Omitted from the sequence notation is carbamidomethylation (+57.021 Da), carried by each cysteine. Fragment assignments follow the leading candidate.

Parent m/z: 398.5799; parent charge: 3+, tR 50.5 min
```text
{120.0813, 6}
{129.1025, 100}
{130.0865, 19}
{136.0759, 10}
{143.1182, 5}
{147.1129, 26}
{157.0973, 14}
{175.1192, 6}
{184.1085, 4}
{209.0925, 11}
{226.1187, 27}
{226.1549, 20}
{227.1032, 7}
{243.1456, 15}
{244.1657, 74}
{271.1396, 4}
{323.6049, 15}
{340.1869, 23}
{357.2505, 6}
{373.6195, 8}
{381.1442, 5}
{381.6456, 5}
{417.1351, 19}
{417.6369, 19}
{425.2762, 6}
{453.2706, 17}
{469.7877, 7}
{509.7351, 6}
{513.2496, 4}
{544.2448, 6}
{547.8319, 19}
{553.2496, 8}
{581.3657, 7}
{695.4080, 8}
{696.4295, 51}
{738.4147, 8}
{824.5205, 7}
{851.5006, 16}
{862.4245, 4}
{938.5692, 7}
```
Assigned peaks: {"a2": 129.1025, "y1-17": 130.0865, "y1": 147.1129, "b2": 157.0973, "PE-18 internal": 209.0925, "y2-18": 226.1549, "PE internal": 227.1032, "NK internal": 243.1456, "y2": 244.1657, "GVN internal": 271.1396, "PEL internal": 340.1869, "y3": 357.2505, "PELL internal": 453.2706, "y8^2": 469.7877, "y10^2": 547.8319, "y5-18": 581.3657, "y6": 696.4295, "y7": 824.5205, "y8": 938.5692}
Suggested sequence: VGVNKPELLPK (99%)
PTMs: none
Elemental formula: C55H96N14O15
Mass error: -0.1 ppm
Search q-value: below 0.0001
Neutral mass: 1192.718 Da
Stretches of unproven order: P6-L8

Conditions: Experimental condition: organism: Arabidopsis thaliana; strain: Col-0; material: purified chloroplasts from rosette leaves; time: about 9 weeks after sowing; medium: potting mix, short day (10 h light); extract: PreOmics iST lysis, S-trap tryptic digest. Proteins were cut into peptides with trypsin. Fragmentation was carried out by HCD, with Q Exactive HF as the instrument.